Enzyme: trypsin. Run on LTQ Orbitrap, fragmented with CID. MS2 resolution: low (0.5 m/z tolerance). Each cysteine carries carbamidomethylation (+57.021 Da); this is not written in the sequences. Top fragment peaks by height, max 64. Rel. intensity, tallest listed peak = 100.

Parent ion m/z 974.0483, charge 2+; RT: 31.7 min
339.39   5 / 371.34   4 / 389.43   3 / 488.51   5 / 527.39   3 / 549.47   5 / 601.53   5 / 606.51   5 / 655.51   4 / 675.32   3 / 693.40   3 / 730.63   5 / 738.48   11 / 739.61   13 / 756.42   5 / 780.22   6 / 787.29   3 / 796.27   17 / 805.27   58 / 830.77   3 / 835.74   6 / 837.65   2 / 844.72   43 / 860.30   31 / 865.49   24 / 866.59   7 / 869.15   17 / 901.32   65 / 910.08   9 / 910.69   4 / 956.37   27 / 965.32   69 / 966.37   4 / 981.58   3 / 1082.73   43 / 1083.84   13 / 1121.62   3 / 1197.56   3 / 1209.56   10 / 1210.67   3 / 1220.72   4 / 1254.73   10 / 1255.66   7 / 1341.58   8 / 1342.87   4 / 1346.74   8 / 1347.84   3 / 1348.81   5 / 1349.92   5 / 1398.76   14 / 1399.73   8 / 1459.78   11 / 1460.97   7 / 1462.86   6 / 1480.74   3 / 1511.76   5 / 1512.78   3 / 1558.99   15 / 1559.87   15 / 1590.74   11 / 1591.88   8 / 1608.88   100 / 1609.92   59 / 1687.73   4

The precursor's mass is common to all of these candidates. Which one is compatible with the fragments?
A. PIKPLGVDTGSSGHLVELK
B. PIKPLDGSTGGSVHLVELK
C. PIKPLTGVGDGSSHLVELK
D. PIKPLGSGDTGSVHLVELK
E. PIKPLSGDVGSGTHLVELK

Option D, PIKPLGSGDTGSVHLVELK. Matched ions (b and y): 23 for A, 24 for B, 21 for C, 31 for D and 23 for E.

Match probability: 0.99
Peak annotations:
1608.88: y16
965.32: p-H2O++
901.32: b18++
1609.92: y16 isotope
805.27: y16++
1082.73: y10
844.72: b17++
860.30: y17-H2O++
865.49: b9
869.15: y17++
1558.99: b16
1559.87: b16 isotope
1398.76: y14
1083.84: y10 isotope
1459.78: b15
738.48: y6
1209.56: b13
1254.73: y12
1399.73: y14 isotope
1346.74: b14
1341.58: y13
866.59: b9 isotope
1460.97: b15 isotope
1255.66: y12 isotope
339.39: b3
601.53: y5
1511.76: y15
756.42: y15++
488.51: y4
549.47: b5
606.51: b6
371.34: y3-H2O
693.40: b7
1210.67: b13 isotope
1347.84: b14 isotope
981.58: y9
1197.56: y11
1512.78: y15 isotope
675.32: b7-H2O
389.43: y3
837.65: y7